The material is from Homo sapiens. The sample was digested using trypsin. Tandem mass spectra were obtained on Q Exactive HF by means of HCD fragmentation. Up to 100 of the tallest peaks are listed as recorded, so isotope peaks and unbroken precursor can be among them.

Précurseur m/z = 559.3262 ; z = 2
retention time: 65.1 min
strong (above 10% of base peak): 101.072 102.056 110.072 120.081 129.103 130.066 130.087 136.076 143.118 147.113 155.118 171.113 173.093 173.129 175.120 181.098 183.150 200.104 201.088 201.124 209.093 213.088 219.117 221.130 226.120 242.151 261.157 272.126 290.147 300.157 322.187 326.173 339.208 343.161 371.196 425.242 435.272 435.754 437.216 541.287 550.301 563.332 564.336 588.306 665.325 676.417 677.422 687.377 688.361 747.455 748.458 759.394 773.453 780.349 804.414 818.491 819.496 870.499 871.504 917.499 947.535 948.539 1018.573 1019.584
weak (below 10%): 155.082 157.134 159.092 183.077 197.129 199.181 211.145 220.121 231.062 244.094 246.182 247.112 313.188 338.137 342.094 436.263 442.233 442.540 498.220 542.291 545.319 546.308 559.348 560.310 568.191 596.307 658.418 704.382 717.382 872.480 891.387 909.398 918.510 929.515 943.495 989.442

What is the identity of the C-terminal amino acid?
R (arginine).

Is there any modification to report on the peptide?
No modification to report.

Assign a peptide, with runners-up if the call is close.
VAEAAIQIFR
How sure: 0.99

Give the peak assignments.
y1 = 175.120, y2 = 322.187, y3 = 435.272, y4 = 563.332, y5 = 676.417, y6 = 747.455, y7 = 818.491, y8 = 947.535, y9 = 1018.573, b2 = 171.113, b3 = 300.157, b4 = 371.196, b5 = 442.233, y4-18 = 545.319, y4-17 = 546.308, a2 = 143.118, internal-AEA = 272.126, internal-AIQ = 313.188, internal-AEAA = 343.161, Imm-Q = 101.072, Imm-E = 102.056, Imm-F = 120.081, y4 iso1 = 564.336, y5 iso1 = 677.422, y6 iso1 = 748.458, y7 iso1 = 819.496, y8 iso1 = 948.539, y9 iso1 = 1019.584

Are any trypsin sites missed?
Count: 0.

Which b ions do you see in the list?
b2, b3, b4 and b5.

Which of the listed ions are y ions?
y1, y2, y3, y4, y5, y6, y7, y8 and y9.